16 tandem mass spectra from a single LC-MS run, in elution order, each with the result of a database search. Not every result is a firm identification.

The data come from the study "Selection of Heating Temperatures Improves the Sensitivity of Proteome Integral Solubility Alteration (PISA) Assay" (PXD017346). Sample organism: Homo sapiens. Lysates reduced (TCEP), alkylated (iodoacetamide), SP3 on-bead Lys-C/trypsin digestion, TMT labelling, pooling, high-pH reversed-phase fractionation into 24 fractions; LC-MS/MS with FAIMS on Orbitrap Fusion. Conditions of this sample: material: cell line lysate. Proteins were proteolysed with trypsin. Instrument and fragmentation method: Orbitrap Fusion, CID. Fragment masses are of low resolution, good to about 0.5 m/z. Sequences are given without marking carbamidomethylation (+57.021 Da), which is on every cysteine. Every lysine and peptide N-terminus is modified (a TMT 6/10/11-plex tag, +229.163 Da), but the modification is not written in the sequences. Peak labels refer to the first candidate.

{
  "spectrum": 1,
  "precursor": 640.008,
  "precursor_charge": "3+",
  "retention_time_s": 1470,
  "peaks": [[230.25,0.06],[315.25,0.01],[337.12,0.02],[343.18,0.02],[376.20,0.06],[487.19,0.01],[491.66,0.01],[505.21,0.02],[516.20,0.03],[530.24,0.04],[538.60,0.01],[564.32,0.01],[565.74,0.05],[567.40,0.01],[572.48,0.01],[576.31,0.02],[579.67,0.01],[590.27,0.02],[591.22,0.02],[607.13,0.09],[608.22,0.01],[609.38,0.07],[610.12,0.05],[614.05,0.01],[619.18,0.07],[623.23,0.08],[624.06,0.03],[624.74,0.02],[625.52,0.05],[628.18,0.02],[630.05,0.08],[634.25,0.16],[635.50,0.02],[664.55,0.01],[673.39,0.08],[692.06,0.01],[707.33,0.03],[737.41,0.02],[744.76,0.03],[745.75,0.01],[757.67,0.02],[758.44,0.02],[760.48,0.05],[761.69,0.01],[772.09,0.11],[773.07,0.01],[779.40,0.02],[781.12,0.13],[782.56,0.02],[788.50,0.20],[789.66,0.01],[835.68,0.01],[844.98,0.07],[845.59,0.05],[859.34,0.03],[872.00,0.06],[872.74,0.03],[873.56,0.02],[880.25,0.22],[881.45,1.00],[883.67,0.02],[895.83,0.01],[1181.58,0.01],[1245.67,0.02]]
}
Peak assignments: none
Match: unidentified

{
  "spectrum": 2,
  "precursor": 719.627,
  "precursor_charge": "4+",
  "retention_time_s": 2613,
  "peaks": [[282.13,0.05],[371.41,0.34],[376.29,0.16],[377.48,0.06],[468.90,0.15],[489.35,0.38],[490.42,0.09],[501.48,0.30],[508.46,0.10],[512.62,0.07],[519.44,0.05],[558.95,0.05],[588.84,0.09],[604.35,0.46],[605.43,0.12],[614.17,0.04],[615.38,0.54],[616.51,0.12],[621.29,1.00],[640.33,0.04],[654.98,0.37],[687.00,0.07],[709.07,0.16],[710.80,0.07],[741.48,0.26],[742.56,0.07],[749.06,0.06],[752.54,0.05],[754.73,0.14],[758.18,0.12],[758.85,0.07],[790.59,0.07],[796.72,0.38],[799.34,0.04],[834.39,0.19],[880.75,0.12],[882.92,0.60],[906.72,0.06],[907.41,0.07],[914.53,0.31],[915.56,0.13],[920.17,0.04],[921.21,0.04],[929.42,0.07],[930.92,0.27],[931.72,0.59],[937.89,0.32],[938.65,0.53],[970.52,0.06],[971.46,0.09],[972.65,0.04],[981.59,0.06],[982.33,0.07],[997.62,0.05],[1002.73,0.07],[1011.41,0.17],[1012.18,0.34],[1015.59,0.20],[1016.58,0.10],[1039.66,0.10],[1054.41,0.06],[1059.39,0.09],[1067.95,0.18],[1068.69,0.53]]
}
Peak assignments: 376.29: y1, 489.35: y2, 604.35: y3, 741.48: y4, 371.41: y4(2+), 558.95: y7(2+), 790.59: y11(2+), 834.39: y12(2+), 882.92: y13(2+), 588.84: y13(3+), 930.92: y14(2+), 621.29: y14(3+), 981.59: y15(2+), 654.98: y15(3+), 754.73: y18(3+), 615.38: b4, 799.34: b6, 914.53: b7, 1015.59: b8, 508.46: b8(2+), 880.75: b15(2+), 937.89: b16(2+), 1011.41: b17(2+), 1067.95: b18(2+), 997.62: b8-H2O, 501.48: b3 or y6(2+), 490.42: y2 M+1, 605.43: y3 M+1, 616.51: b4 M+1, 742.56: y4 M+1, 915.56: b7 M+1, 1016.58: b8 M+1
Match: ASLNPSDTPPSVVNEDFLHDLK with a sodium ion in place of a proton (+21.982 Da); the site is not settled (very likely, 90%)

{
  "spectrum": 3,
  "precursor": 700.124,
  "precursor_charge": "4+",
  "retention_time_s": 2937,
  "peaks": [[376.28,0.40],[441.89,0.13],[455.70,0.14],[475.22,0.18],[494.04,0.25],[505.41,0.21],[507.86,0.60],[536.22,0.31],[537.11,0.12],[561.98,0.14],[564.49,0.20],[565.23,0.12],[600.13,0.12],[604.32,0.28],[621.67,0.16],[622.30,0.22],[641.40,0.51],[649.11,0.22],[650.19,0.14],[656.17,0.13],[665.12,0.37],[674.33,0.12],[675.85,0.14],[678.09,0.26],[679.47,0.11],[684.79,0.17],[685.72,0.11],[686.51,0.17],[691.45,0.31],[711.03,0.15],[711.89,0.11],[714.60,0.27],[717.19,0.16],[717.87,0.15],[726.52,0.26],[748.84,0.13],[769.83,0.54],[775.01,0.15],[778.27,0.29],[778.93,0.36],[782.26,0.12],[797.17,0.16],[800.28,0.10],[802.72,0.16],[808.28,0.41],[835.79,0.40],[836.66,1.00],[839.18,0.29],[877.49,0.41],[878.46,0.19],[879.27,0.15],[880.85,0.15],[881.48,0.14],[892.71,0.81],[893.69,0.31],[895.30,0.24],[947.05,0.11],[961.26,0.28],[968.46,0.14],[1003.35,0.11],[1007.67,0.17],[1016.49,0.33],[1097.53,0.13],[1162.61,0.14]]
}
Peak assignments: none
Match: unknown

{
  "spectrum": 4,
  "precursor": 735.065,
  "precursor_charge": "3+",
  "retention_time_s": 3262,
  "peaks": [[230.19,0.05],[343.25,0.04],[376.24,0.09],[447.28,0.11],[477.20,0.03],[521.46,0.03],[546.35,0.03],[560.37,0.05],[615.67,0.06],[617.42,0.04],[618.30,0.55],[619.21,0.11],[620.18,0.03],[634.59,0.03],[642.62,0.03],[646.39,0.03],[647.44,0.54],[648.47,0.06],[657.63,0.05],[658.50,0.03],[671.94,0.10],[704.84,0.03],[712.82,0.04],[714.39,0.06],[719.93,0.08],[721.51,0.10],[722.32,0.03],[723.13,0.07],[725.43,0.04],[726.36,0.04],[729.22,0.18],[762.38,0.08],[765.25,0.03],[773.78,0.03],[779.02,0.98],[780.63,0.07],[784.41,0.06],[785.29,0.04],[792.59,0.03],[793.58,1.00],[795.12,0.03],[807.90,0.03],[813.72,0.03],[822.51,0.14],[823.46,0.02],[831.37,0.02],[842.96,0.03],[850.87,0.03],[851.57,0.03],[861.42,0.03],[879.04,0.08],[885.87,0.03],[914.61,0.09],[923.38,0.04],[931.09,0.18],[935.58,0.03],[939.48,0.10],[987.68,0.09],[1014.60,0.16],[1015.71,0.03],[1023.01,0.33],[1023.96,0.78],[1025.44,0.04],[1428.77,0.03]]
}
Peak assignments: none
Match: unassigned

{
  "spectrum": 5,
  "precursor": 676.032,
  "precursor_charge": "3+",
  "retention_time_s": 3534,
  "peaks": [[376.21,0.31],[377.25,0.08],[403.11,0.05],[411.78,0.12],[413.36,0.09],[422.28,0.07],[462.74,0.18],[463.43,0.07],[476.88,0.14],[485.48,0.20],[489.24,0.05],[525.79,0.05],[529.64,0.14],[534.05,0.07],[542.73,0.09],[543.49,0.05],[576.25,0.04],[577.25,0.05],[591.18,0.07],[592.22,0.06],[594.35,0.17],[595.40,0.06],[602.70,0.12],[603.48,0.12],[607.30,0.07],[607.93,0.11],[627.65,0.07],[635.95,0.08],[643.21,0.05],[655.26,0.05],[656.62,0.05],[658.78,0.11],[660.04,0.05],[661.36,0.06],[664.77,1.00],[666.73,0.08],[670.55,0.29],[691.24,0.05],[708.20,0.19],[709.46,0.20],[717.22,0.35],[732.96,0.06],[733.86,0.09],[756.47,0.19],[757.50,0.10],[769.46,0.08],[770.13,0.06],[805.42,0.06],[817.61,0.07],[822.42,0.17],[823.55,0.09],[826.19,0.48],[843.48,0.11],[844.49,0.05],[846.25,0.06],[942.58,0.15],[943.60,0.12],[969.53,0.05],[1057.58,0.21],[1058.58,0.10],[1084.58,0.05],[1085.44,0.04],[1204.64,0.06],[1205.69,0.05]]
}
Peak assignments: 376.21: y1, 594.35: y2, 822.42: y4, 411.78: y4(2+), 969.53: y5, 485.48: y5(2+), 1084.58: y6, 542.73: y6(2+), 635.95: y8(2+), 756.47: b4, 843.48: b5, 942.58: b6, 1057.58: b7, 529.64: b7(2+), 1204.64: b8, 602.70: b8(2+), 660.04: b9(2+), 717.22: b10(2+), 826.19: b11(2+), 805.42: y4-NH3, 462.74: b6-H2O(2+), 377.25: y1 M+1, 595.40: y2 M+1, 757.50: b4 M+1, 823.55: y4 M+1, 844.49: b5 M+1, 1058.58: b7 M+1, 1085.44: y6 M+1, 1205.69: b8 M+1
Match: LNWLSVDFNNW[Dioxidation]K (very likely, 90%)

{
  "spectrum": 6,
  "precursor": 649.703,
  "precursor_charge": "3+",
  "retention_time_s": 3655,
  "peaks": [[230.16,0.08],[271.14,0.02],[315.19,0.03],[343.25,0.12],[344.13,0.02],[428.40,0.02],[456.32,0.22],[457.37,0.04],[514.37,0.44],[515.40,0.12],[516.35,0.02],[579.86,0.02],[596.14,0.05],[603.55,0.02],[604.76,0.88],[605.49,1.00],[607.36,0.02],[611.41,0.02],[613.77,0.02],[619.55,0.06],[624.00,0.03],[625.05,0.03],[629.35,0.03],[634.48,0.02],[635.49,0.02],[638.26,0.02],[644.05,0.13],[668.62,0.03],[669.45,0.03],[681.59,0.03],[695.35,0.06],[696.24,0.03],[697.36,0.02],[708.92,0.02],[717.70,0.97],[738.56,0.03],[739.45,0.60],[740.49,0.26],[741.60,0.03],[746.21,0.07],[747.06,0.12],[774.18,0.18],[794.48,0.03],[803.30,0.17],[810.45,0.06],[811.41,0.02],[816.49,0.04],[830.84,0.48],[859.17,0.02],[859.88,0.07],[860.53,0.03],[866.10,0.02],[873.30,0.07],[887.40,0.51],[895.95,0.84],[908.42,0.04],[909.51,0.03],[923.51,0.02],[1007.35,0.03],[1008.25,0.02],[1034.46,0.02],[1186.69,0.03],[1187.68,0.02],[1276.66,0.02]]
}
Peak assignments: 514.37: y4, 604.76: y10(2+), 803.30: y14(2+), 343.25: b1, 456.32: b2, 739.45: b5, 810.45: b6, 923.51: b7, 717.70: b11(2+), 774.18: b12(2+), 830.84: b13(2+), 887.40: b14(2+), 271.14: y2-NH3, 908.42: y7-NH3, 315.19: a1, 644.05: precursor-H2O(3+), 457.37: b2 M+1, 515.40: y4 M+1, 740.49: b5 M+1, 909.51: y7-NH3 M+1
Match: LLPADALVNCDLLLR and a sodium ion in place of a proton (+21.982 Da), position not fixed by the fragments (very likely, 90%)

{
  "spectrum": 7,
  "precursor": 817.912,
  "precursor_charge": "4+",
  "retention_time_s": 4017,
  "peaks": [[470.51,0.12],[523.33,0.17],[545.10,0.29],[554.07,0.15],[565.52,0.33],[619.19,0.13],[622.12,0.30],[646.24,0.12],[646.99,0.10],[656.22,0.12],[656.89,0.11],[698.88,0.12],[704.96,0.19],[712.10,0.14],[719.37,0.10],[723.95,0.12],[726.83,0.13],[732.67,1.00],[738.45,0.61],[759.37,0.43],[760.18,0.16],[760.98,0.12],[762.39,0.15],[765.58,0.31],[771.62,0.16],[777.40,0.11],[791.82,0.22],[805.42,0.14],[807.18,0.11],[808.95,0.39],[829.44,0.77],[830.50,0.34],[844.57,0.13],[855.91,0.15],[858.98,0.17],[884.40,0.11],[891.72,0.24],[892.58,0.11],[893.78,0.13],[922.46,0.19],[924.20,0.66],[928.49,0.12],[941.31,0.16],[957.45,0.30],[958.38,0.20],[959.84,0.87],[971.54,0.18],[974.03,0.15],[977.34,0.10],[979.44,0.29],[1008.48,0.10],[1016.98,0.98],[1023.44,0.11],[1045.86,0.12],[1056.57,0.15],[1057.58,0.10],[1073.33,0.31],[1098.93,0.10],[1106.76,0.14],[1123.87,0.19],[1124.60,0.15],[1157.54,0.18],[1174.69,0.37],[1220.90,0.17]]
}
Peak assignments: 619.19: y5, 829.44: y7, 957.45: y8, 1056.57: y9, 1157.54: y10, 791.82: y13(2+), 855.91: y14(2+), 924.20: y15(2+), 959.84: y16(2+), 1016.98: y17(2+), 1073.33: y18(2+), 646.24: b4, 759.37: b5, 922.46: b6, 1023.44: b7, 1124.60: b8, 844.57: b13(2+), 760.18: b5 M+1, 830.50: y7 M+1, 958.38: y8 M+1, 1057.58: y9 M+1
Match: DFPGIYTTINAHQWSETVQPIMEALR and a sodium ion in place of a proton (+21.982 Da), position not fixed by the fragments (very likely, 90%)

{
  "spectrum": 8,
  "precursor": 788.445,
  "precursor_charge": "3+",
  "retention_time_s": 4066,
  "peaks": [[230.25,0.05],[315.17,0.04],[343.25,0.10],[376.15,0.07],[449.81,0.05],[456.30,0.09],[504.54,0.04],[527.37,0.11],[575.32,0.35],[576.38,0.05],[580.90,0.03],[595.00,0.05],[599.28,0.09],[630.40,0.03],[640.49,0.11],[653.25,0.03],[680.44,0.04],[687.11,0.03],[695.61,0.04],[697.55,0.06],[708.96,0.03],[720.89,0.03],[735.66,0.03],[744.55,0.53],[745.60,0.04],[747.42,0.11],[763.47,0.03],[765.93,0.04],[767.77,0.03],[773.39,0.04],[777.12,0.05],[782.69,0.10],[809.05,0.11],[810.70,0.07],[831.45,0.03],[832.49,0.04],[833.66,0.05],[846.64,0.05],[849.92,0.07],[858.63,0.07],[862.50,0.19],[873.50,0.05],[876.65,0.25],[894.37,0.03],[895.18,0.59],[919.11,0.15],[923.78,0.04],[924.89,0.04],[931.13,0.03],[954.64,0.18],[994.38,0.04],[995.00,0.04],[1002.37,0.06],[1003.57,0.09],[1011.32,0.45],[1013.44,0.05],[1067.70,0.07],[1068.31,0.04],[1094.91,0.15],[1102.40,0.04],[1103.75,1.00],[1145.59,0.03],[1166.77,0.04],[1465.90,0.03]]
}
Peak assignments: 376.15: y1, 575.32: y3, 747.42: y5, 876.65: y6, 1013.44: y7, 599.28: y9(2+), 720.89: y11(2+), 862.50: y14(2+), 919.11: y15(2+), 954.64: y16(2+), 1011.32: y17(2+), 343.25: b1, 456.30: b2, 527.37: b3, 640.49: b4, 697.55: b5, 810.70: b6, 923.78: b7, 1166.77: b9, 744.55: b12(2+), 809.05: b13(2+), 895.18: b15(2+), 315.17: a1, 782.69: precursor-H2O(3+), 576.38: y3 M+1
Match: ILAIGLINEALDEGDAQK, carrying a sodium ion in place of a proton (+21.982 Da) at an undetermined site (very likely, 90%)

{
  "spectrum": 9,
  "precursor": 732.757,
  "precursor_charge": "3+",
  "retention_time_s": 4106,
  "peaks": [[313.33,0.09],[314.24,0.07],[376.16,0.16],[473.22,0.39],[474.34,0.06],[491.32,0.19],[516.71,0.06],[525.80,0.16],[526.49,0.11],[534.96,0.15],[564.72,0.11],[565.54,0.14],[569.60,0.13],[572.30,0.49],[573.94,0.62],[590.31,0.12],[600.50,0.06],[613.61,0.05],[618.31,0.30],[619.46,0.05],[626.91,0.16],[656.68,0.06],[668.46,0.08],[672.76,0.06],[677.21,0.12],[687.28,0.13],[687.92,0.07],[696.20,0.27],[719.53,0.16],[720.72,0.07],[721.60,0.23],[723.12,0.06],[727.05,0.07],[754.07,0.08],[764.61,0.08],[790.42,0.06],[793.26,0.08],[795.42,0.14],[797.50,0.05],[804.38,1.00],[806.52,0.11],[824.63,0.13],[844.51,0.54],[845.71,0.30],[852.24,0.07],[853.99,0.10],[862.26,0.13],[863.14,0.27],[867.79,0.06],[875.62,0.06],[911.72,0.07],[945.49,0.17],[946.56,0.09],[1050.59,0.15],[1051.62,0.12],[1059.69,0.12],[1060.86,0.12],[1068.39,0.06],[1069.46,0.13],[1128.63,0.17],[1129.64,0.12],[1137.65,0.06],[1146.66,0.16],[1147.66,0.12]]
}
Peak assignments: none
Match: unknown

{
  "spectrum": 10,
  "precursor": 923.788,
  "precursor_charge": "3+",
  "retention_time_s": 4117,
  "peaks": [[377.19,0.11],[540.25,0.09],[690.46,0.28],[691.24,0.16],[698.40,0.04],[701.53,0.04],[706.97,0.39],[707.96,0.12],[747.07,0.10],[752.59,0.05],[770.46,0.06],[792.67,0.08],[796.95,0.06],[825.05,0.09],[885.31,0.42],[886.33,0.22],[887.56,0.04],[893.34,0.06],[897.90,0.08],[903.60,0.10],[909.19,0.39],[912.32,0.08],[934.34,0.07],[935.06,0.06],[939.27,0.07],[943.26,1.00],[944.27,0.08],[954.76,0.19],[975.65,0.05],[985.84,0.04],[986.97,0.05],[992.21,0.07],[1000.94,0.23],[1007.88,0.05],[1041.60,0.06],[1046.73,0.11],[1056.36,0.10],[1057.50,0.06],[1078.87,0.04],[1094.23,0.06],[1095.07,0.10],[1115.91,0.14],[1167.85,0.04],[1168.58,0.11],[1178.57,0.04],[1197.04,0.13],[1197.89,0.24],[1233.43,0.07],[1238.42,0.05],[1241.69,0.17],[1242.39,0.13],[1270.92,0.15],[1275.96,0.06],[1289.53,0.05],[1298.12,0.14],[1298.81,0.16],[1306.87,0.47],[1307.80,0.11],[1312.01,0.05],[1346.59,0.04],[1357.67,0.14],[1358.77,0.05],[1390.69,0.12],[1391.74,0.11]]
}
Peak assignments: 893.34: y7, 1178.57: y10, 1390.69: y12, 943.26: y16(2+), 1000.94: y17(2+), 1115.91: y19(2+), 1197.04: y20(2+), 377.19: b1, 540.25: b2, 770.46: b4, 885.31: b5, 1056.36: b7, 1242.39: b8, 690.46: b9(2+), 747.07: b10(2+), 825.05: b12(2+), 1241.69: b19(2+), 1298.12: b20(2+), 886.33: b5 M+1, 1057.50: b7 M+1, 1391.74: y12 M+1
Match: FYTEDGNWDLVGNNTPIFFIR with a sodium ion in place of a proton (+21.982 Da) (unlocalised) (very likely, 90%)

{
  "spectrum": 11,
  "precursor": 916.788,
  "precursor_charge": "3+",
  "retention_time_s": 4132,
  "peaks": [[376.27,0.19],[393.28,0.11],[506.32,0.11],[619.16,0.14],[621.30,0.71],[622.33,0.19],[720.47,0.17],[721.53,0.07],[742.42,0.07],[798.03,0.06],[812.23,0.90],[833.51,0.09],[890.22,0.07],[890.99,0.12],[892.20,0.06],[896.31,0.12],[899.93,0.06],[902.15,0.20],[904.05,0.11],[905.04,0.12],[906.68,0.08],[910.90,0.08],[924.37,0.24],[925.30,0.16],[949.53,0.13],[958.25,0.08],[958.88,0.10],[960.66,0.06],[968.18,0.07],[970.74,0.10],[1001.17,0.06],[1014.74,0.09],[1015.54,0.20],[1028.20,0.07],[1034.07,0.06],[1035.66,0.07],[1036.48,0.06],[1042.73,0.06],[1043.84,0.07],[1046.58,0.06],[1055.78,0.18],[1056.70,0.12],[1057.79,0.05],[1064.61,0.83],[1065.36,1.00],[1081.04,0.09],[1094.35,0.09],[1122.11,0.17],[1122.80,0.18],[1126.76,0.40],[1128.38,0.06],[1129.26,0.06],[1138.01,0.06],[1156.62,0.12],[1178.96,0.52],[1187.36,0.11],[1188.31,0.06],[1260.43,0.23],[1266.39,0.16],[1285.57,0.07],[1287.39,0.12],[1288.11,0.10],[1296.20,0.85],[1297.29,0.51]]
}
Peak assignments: none
Match: none found

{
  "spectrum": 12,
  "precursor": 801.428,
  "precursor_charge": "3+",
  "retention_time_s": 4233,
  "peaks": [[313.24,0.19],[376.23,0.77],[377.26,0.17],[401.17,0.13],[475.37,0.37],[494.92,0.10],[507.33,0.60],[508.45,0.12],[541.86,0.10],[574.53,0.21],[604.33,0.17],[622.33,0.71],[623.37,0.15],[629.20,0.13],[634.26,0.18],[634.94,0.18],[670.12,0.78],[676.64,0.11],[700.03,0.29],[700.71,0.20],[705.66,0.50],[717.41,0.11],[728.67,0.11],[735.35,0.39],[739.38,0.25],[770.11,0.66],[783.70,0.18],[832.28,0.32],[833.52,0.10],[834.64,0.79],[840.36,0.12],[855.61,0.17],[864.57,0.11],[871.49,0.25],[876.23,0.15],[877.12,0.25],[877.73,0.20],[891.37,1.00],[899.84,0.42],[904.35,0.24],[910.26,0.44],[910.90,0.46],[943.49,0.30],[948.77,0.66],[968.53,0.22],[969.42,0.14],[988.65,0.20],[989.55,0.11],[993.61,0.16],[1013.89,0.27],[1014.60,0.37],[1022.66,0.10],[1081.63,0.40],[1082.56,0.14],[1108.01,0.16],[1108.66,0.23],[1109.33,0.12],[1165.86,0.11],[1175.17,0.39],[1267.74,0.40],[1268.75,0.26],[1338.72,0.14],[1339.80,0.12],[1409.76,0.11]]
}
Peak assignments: 376.23: y1, 507.33: y2, 622.33: y3, 735.35: y4, 864.57: y5, 993.61: y6, 840.36: b6, 968.53: b7, 1081.63: b8, 1267.74: b9, 634.26: b9(2+), 1338.72: b10, 670.12: b10(2+), 1409.76: b11, 705.66: b11(2+), 770.11: b12(2+), 834.64: b13(2+), 891.37: b14(2+), 948.77: b15(2+), 1013.89: b16(2+), 604.33: y3-H2O, 717.41: y4-H2O, 377.26: y1 M+1, 508.45: y2 M+1, 623.37: y3 M+1, 969.42: b7 M+1, 1082.56: b8 M+1, 1268.75: b9 M+1, 1339.80: b10 M+1
Match: PAEELAQLWAAEELDMK (near certain, 99%)

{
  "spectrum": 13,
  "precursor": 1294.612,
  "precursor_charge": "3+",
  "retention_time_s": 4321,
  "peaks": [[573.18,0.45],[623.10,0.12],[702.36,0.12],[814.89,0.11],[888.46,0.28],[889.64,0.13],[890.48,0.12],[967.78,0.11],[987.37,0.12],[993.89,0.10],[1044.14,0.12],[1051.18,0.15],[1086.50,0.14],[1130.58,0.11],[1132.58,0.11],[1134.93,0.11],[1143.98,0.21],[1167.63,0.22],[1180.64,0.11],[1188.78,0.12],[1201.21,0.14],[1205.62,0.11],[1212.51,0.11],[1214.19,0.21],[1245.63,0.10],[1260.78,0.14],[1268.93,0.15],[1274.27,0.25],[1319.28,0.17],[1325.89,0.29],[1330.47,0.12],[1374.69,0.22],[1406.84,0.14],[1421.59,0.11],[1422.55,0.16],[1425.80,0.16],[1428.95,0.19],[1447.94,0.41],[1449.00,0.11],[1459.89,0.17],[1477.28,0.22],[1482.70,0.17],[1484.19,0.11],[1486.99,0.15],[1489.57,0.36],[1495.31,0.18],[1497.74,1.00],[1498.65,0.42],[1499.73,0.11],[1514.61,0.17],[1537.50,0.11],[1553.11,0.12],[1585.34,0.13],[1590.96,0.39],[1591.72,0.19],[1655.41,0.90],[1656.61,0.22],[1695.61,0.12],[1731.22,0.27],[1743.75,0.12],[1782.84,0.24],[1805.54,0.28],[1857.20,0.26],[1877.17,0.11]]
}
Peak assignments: 573.18: y5, 702.36: y6, 888.46: y7, 987.37: y8, 1205.62: y10, 623.10: b4, 1130.58: b8, 1514.61: b12, 814.89: b13(2+), 1743.75: b14, 1051.18: b17(2+), 1086.50: b18(2+), 1143.98: b19(2+), 1201.21: b20(2+), 1374.69: b23(2+), 1447.94: b24(2+), 1497.74: b25(2+), 1590.96: b26(2+), 1655.41: b27(2+), 1134.93: b19-H2O(2+), 889.64: y7 M+1
Match: HAQGGTWYGVDINN[Deamidated]EDIADNFEAFVWEPAMVR (toss-up, 45%); alternatively HAQGGTWYGVDINNEDIADN[Deamidated]FEAFVWEPAMVR (long shot, 30%); alternatively HAQGGTWYGVDIN[Deamidated]NEDIADNFEAFVWEPAMVR (long shot, 5%)
The fragments leave the site open.

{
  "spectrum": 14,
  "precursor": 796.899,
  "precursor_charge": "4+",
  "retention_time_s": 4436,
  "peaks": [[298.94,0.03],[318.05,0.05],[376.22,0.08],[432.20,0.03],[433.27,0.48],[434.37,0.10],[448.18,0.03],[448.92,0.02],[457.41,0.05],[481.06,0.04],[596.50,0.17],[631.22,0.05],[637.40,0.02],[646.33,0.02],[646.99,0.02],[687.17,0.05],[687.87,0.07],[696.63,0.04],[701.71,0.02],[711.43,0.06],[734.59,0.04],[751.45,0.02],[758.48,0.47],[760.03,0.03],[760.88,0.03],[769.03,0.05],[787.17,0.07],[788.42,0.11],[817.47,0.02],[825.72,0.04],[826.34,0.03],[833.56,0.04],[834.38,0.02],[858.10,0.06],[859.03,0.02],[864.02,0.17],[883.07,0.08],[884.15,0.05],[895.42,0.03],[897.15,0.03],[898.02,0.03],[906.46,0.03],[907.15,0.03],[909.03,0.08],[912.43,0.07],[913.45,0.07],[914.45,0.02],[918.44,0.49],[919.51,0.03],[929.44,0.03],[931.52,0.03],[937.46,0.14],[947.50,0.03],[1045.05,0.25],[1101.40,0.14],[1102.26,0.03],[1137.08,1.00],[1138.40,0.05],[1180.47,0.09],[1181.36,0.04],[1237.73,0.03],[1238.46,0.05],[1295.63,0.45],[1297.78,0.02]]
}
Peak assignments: 376.22: y1, 433.27: y2, 596.50: y3, 711.43: y4, 826.34: y5, 913.45: y6, 646.33: y10(2+), 906.46: y14(2+), 929.44: b6, 883.07: b12(2+), 947.50: b13(2+), 1101.40: b16(2+), 1180.47: b18(2+), 1237.73: b19(2+), 895.42: y6-H2O, 912.43: b6-NH3, 434.37: y2 M+1, 914.45: y6 M+1
Match: NVEDIELW[Dioxidation]LYEVEGHLASDDYGK (very likely, 85%)

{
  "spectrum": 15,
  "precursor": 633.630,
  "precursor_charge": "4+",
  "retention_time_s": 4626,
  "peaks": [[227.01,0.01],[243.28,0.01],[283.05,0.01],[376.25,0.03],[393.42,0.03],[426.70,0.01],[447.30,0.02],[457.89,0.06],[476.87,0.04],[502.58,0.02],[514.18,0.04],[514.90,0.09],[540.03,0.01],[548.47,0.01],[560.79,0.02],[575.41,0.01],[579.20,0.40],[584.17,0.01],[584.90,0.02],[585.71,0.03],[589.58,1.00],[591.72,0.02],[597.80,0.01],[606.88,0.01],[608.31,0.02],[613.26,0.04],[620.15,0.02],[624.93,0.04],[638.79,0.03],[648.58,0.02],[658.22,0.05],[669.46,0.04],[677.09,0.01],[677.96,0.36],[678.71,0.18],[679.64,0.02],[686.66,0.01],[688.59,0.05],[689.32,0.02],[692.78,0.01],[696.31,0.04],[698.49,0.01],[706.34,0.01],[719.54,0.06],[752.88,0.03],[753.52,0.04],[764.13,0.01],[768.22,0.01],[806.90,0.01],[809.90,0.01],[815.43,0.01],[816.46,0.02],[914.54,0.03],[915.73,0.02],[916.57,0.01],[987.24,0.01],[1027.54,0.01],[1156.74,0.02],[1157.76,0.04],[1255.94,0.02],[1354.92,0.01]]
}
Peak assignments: 376.25: y1, 669.46: y4, 589.58: y9(2+), 638.79: y10(2+), 688.59: y11(2+), 752.88: y12(2+), 914.54: b6, 1156.74: b8, 677.96: b10(2+), 579.20: b8(2+) or b14(3+), 915.73: b6 M+1
Match: ILIMDVIEVVPEPGQPLT[Dehydrated]K (likely, 75%); alternatively ILIMDVIEVVPE[Dehydrated]PGQPLTK (long shot, 5%)
The fragments leave the site open.

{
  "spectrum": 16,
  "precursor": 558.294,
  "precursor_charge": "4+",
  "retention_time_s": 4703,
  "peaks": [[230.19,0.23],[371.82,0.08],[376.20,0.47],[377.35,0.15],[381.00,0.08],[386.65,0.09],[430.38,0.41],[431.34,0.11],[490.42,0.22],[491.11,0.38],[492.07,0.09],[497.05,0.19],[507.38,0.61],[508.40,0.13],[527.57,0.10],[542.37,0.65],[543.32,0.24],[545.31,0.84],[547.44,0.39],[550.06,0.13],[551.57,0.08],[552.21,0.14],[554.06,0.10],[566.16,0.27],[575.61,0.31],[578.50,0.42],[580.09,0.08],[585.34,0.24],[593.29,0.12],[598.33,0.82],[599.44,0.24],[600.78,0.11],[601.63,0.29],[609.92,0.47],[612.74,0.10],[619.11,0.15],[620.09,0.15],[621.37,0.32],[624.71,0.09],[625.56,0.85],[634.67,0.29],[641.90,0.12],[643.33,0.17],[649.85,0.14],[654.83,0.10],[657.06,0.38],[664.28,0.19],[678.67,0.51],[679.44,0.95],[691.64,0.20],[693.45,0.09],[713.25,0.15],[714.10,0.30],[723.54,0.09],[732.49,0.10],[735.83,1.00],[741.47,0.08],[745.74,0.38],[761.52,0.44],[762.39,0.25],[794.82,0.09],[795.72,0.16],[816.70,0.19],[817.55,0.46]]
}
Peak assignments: 376.20: y1, 507.38: y2, 578.50: y3, 741.47: y4, 643.33: y8(2+), 735.83: y10(2+), 430.38: b2, 527.57: b3, 761.52: b5, 745.74: b11(2+), 598.33: b4 or b9-H2O(2+), 554.06: precursor-H2O(4+), 377.35: y1 M+1, 431.34: b2 M+1, 508.40: y2 M+1, 762.39: b5 M+1
Match: SIPAYLAETLYYAMK with a calcium ion in place of two protons (+37.947 Da) (unlocalised) (very likely, 90%)